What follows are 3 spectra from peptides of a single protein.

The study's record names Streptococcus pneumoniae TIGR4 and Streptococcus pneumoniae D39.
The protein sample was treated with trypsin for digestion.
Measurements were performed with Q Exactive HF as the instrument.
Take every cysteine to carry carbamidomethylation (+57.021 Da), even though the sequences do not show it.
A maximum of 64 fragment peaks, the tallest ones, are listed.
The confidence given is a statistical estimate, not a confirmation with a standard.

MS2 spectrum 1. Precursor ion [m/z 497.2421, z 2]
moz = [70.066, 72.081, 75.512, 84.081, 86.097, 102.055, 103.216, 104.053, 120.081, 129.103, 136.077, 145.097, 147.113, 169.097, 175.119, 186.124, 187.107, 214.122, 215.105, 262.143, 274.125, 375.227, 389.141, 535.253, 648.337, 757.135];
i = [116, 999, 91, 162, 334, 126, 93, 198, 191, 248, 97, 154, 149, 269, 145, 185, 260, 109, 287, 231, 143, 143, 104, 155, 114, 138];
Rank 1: VDMLCLDK, probability 99%
Explained peaks: 72.081 is Imm-V, 84.081 is Imm-K-17, 86.097 is Imm-L/I, 104.053 is Imm-M, 129.103 is y1-18, 147.113 is y1, 187.107 is a2, 215.105 is b2, 262.143 is y2, 274.125 is internal LC, 375.227 is y3, 535.253 is y4, 648.337 is y5

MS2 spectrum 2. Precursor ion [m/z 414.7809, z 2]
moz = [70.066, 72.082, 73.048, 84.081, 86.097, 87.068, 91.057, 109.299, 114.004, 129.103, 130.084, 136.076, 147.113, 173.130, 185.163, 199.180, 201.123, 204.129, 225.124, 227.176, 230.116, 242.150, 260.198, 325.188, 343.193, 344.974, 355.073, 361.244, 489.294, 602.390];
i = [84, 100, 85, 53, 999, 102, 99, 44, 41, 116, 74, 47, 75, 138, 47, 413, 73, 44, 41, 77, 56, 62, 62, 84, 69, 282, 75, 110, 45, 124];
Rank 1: LIIQTLK, probability 95%
Explained peaks: 84.081 is Imm-K-17, 86.097 is Imm-L/I, 129.103 is y1-18, 130.084 is y1-17, 147.113 is y1, 199.180 is a2, 227.176 is b2, 230.116 is internal QT, 242.150 is internal IQ, 260.198 is y2, 361.244 is y3, 602.390 is y5

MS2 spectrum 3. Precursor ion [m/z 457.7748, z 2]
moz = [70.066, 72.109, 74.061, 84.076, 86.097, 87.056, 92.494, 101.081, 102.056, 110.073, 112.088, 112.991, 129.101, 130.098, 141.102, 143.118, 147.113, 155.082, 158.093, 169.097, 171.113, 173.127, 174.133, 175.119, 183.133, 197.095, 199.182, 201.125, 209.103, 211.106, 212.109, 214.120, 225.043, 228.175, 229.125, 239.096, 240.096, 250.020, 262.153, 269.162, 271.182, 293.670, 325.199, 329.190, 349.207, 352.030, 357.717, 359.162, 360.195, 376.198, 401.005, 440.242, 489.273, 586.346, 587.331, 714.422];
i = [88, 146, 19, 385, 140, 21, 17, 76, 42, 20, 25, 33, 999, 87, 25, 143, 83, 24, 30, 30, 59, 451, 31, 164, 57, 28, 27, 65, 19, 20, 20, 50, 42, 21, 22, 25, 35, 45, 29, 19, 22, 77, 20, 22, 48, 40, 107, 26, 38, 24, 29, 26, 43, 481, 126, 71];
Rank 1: TVKPINSR, probability 99%
Explained peaks: 70.066 is Imm-P, 74.061 is a1, 86.097 is Imm-L/I, 87.056 is Imm-N, 112.088 is Imm-R-17, 158.093 is y1-17, 173.127 is a2, 175.119 is y1, 201.125 is b2, 262.153 is y2, 293.670 is y5(2+), 349.207 is y6-17(2+), 357.717 is y6(2+), 359.162 is y3-17, 376.198 is y3, 489.273 is y4, 714.422 is y6

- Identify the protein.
  Probable cation-transporting ATPase exp7 (exp7, P35597, Streptococcus pneumoniae).

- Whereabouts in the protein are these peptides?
  TVKPINSR (197-204), VDMLCLDK (292-299), LIIQTLK (515-521).

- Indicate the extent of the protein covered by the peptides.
  Coverage = 23/778 residues = 3%.